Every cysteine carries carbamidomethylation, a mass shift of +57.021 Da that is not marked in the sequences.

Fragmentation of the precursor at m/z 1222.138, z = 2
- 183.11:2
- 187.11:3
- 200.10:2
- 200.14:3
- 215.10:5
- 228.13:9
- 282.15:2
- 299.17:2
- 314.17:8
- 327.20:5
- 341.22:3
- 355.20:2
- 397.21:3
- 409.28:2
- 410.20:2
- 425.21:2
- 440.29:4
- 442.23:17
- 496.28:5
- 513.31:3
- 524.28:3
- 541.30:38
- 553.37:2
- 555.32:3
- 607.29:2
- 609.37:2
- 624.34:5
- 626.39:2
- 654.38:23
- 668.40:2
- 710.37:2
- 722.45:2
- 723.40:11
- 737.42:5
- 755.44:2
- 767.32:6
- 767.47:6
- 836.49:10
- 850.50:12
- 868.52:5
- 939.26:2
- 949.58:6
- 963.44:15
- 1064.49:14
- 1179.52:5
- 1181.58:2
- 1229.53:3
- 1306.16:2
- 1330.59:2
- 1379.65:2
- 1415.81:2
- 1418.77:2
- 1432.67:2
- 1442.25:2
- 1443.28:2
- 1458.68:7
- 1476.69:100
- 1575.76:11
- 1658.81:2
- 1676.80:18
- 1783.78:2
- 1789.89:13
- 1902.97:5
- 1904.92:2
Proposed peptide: DVVQVIITVPSLDTPVCETETK
Confidence: 0.99
Modified residues: only the fixed ones | Elemental formula: C106H179N25O38S | Monoisotopic mass: 2442.2564 Da | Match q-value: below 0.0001 | Residues whose order the peaks leave open: D1-V2, S11-L12, P15-V16, E18-K22
Assignments:
187.11	a2+
200.14	internal VQ-CO
215.10	b2+
228.13	internal VQ
314.17	b3+
327.20	internal VVQ
341.22	internal QVI
425.21	b4-NH3+
440.29	internal VQVI
442.23	b4+
524.28	b5-NH3+
541.30	b5+
607.29	y5+
654.38	b6+
767.32	y6+
767.47	b7+
850.50	b8-H2O+
868.52	b8+
949.58	b9-H2O+
963.44	y8+
1064.49	y9+
1179.52	y10+
1379.65	y12+
1458.68	y13-H2O+
1476.69	y13+
1575.76	y14+
1658.81	y15-H2O+
1676.80	y15+
1789.89	y16+
1902.97	y17+

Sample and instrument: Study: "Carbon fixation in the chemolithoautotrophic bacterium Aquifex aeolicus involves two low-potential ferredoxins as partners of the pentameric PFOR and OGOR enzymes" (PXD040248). Species of origin: Aquifex aeolicus. Enzyme: trypsin. Instrument and fragmentation method: Q Exactive, HCD.